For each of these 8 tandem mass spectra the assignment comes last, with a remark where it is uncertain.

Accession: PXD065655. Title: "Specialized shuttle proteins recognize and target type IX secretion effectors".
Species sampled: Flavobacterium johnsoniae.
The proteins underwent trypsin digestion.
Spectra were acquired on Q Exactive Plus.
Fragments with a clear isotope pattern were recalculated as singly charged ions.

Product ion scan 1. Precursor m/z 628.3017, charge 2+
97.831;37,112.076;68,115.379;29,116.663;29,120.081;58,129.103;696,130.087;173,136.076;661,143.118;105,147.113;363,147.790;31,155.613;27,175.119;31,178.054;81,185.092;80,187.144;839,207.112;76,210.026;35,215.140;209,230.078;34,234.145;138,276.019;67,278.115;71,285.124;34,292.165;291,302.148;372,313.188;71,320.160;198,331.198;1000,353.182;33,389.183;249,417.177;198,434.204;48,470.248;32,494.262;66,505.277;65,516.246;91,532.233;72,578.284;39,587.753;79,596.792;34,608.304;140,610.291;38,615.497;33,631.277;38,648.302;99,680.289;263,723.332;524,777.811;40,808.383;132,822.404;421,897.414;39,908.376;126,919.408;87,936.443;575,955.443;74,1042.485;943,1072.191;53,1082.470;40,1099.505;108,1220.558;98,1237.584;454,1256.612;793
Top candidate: [Formyl]-KYNVDNYPSK (likely, 80%) or K[Formyl]YNVDNYPSK (unlikely, 10%)
Neutral mass: 1254.589 Da
Fragment ions for the leading candidate: a1 (129.103) | y1-NH3 (130.087) | immonium Y (136.076) | y1 (147.113) | internal PS (185.092) | internal DN (230.078) | y2 (234.145) | internal YN (278.115) | a2 (292.165) | b2-H2O (302.148) | y3-H2O (313.188) | b2 (320.160) | y3 (331.198) | b3-NH3 (417.177) | b3 (434.204) | y4 (494.262) | b4-NH3 (516.246) | y5 (608.304) | b5-NH3 (631.277) | b5 (648.302) | y6 (723.332) | y7 (822.404) | b7-NH3 (908.376) | y8-NH3 (919.408) | y8 (936.443) | y9-NH3 (1082.470) | y9 (1099.505)

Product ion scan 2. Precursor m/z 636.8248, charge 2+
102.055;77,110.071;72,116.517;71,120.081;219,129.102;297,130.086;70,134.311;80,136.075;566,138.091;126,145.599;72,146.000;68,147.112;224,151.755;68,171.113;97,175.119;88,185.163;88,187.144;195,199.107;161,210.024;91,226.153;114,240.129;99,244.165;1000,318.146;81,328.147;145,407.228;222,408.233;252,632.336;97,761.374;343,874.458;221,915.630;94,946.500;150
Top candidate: TPEALEAVS[Formyl]TAR (likely, 65%) or TPEALEAVST[Formyl]AR (unlikely, 20%)
Neutral mass: 1271.635 Da
Fragment ions for the leading candidate: immonium E (102.055) | a2 (171.113) | y1 (175.119) | b2 (199.107) | b3 (328.147) | y6 (632.336) | y7 (761.374) | y8 (874.458)

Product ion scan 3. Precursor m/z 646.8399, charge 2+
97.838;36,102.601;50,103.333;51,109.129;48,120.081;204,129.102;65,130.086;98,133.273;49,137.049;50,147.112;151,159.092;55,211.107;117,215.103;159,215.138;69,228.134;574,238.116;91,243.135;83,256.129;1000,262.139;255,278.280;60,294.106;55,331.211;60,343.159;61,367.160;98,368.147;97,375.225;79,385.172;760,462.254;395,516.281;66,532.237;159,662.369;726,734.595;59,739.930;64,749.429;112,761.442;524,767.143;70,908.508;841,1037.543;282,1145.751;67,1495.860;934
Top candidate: [Formyl]-NIEFVSISIDK (probable, 85%)
Modifications: formylation on the N-terminus; Molecular formula: C58H93N13O20; Calculated monoisotopic mass: 1291.6660 Da; Neutral mass: 1291.665 Da
Fragment ions: immonium F (120.081) | y1-H2O (129.102) | y1-NH3 (130.086) | y1 (147.112) | internal IE-CO (215.138) | a2 (228.134) | b2-H2O (238.116) | internal IE (243.135) | b2 (256.129) | y2 (262.139) | b3-H2O (367.160) | b3-NH3 (368.147) | y3 (375.225) | b3 (385.172) | y4 (462.254) | b4 (532.237) | y6 (662.369) | y7 (761.442) | y8 (908.508) | y9 (1037.543)

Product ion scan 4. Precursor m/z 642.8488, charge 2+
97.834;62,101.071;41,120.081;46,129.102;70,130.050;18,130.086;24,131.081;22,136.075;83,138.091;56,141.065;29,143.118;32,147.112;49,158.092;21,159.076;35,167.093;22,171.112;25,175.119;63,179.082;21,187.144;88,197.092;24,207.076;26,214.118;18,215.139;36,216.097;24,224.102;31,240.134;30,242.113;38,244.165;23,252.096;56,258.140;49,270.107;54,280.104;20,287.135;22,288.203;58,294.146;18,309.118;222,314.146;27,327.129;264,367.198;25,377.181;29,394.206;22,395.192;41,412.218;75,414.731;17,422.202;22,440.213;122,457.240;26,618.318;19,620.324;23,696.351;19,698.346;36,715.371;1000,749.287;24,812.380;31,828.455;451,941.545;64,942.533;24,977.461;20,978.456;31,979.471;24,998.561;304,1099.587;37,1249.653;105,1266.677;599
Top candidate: [Carbamidomethyl]-QTGILPNSELR (possible, 60%)
Neutral mass: 1283.683 Da
Fragment ions: immonium Q (101.071) | internal TG-CO (131.081) | internal TG-H2O (141.065) | internal GI-CO (143.118) | a1 (158.092) | internal TG (159.076) | internal GI (171.112) | y1 (175.119) | b2-NH3 (270.107) | b2 (287.135) | y2 (288.203) | b3-NH3 (327.129) | internal LPNS (412.218) | y7^2 (414.731) | b4-NH3 (440.213) | b4 (457.240) | y5 (618.318) | y6-NH3 (698.346) | y6 (715.371) | y7 (828.455) | y8 (941.545) | y9 (998.561)

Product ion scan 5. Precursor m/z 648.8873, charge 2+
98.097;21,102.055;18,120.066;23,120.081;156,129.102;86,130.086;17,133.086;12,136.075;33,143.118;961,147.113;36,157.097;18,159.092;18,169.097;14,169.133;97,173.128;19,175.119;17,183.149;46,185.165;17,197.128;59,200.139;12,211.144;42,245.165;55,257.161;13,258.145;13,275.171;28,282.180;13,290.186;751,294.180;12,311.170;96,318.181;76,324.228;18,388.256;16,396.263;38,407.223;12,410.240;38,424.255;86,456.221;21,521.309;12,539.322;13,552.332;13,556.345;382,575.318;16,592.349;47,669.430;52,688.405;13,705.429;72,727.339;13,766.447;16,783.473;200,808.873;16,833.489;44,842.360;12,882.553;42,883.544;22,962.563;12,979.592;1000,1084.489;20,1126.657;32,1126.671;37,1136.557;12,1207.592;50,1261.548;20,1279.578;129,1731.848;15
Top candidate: [Carbamidomethyl]-IFPVNLPALQK (likely, 75%)
Neutral mass: 1295.760 Da
Fragment ions: immonium F (120.081) | y1-H2O (129.102) | y1-NH3 (130.086) | a1 (143.118) | y1 (147.113) | internal PA (169.097) | internal PV-CO (169.133) | internal LP-CO (183.149) | internal PV (197.128) | internal LP (211.144) | y2-H2O (257.161) | y2-NH3 (258.145) | y2 (275.171) | internal LPA (282.180) | a2 (290.186) | internal PVN (311.170) | b2 (318.181) | y3 (388.256) | internal PALQ (410.240) | internal PVNL (424.255) | internal PVNLP (521.309) | y5-NH3 (539.322) | y5 (556.345) | internal PVNLPA (592.349) | y6 (669.430) | y7-NH3 (766.447) | y7 (783.473) | y9-NH3 (962.563) | y9 (979.592) | y10 (1126.657)

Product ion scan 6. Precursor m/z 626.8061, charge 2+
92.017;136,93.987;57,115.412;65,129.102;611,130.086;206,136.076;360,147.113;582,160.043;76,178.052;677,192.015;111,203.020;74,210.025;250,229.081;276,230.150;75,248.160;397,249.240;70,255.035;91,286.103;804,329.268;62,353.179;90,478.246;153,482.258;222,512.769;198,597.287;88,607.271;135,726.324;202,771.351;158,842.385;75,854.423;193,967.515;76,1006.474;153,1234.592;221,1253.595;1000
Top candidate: [Formyl]-AEGLKEDAYTK (probable, 90%)
Modifications: formylation on the N-terminus; Molecular formula: C54H85N13O21; Calculated monoisotopic mass: 1251.5983 Da; Neutral mass: 1251.598 Da
Fragment ions: y1-H2O (129.102) | y1-NH3 (130.086) | immonium Y (136.076) | y1 (147.113) | b2 (229.081) | y2-H2O (230.150) | y2 (248.160) | b3 (286.103) | y4 (482.258) | y9^2 (512.769) | y5 (597.287) | y6 (726.324) | b7 (771.351) | b8 (842.385) | y7 (854.423) | y8 (967.515)

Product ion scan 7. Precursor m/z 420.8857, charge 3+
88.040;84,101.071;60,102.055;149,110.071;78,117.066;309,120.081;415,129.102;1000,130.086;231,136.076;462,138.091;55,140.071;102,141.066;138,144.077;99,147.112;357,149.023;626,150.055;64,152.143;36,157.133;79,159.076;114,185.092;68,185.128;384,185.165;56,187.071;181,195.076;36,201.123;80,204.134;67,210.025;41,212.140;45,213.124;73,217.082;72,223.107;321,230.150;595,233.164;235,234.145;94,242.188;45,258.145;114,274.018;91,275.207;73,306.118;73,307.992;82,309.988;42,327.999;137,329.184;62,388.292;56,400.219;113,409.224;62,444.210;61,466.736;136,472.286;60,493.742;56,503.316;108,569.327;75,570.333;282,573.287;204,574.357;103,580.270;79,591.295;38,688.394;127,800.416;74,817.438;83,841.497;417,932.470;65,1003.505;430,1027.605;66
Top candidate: [Carbamidomethyl]-SIADENADLKK (possible, 60%)
Neutral mass: 1259.635 Da
Fragment ions: immonium D (88.040) | immonium E (102.055) | a1 (117.066) | y1-H2O (129.102) | y1-NH3 (130.086) | y1 (147.112) | a2 (230.150) | b2 (258.145) | y2 (275.207) | b3 (329.184) | y3 (388.292) | y7-H2O^2 (400.219) | y7^2 (409.224) | b4 (444.210) | y8^2 (466.736) | y9-NH3^2 (493.742) | y4 (503.316) | y5 (574.357) | y6 (688.394) | y7-NH3 (800.416) | y7 (817.438) | y8 (932.470) | y9 (1003.505)

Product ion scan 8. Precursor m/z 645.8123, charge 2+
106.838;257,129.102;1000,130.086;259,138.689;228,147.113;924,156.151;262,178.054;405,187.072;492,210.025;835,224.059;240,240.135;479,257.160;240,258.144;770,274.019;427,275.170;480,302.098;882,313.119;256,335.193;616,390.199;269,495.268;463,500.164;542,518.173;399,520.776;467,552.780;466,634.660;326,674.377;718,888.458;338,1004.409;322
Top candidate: [Formyl]-SADTDVGKVDQK (likely, 65%) or S[Formyl]ADTDVGKVDQK (unlikely, 20%)
Taxon: Flavobacterium johnsoniae; Neutral mass: 1289.610 Da
Fragment ions for the leading candidate: y1-H2O (129.102) | y1-NH3 (130.086) | y1 (147.113) | b2 (187.072) | y2-H2O (257.160) | y2-NH3 (258.144) | y2 (275.170) | b3 (302.098) | y3 (390.199) | y9^2 (495.268) | b5-H2O (500.164) | b5 (518.173) | y10^2 (552.780) | y6 (674.377)